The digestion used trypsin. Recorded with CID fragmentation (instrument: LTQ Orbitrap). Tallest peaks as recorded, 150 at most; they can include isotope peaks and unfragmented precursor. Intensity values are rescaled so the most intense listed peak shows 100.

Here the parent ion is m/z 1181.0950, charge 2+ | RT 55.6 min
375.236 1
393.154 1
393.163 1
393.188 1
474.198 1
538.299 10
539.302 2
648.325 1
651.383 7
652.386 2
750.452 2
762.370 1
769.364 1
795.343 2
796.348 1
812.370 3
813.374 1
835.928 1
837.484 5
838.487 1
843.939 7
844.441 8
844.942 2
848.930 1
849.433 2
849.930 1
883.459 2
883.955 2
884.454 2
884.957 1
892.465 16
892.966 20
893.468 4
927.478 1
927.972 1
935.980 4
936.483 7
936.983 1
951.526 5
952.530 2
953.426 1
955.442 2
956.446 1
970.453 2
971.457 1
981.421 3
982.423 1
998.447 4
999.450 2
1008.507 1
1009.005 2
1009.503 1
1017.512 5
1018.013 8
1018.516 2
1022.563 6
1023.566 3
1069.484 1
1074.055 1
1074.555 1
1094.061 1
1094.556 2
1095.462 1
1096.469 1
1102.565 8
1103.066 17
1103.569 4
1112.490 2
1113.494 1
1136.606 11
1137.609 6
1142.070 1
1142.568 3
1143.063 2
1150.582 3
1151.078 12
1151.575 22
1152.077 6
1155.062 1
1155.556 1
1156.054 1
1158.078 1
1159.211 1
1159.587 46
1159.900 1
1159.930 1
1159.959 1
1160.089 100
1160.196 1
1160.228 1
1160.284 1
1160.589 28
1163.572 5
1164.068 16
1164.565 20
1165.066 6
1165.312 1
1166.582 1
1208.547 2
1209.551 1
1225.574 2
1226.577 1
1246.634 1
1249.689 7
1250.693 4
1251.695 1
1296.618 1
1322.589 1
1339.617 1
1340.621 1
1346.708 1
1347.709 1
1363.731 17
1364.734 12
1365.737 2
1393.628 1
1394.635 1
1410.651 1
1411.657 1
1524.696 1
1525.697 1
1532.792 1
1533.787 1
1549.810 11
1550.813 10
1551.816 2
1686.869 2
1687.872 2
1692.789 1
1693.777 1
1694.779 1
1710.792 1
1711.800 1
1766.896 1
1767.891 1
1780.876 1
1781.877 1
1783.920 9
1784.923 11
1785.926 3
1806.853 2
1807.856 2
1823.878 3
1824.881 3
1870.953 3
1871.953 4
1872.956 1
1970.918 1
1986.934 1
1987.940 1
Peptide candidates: not identified